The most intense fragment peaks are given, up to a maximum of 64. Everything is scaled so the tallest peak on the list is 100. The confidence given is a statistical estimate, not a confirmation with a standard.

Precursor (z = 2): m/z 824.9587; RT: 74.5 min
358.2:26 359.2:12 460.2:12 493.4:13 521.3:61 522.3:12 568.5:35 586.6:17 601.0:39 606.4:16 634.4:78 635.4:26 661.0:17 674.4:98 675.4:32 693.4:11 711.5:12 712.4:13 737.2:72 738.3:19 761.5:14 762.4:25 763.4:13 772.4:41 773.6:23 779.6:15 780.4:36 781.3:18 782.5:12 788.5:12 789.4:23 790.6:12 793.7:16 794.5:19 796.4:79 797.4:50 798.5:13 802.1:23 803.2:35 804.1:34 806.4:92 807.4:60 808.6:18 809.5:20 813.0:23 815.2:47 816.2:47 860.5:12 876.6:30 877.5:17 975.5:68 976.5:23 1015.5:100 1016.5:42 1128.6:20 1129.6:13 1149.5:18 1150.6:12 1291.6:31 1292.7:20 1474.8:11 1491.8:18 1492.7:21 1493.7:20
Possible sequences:
- [+229.1629]-QYLPEDTLTAIR (0.99)
Precursor mass error: -0.4 ppm
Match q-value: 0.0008
Stretches of unproven order: P4-E5, T7-L8, A10-I11
Interpreted peaks:
358.2,b1
359.2,y3
460.2,y4
493.4,a2
521.3,b2
522.3,b2 isotope
606.4,a3
634.4,b3
635.4,b3 isotope
674.4,y6
675.4,y6 isotope
789.4,y7
790.6,y7 isotope
816.2,precursor-H2O++
860.5,b5
975.5,b6
976.5,b6 isotope
1015.5,y9
1016.5,y9 isotope
1128.6,y10
1129.6,y10 isotope
1291.6,y11
1292.7,y11 isotope
1474.8,b11

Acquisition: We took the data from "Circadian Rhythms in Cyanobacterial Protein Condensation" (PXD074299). The sample derives from Synechococcus elongatus PCC 7942 = FACHB-805. Sample details: strain: PCC 7942; time: dawn; extract: soluble supernatant fraction. enzyme=trypsin. The fragmentation method was CID, and the measurements were made on Orbitrap Fusion Lumos. Fragment m/z values are accurate only to about 0.5.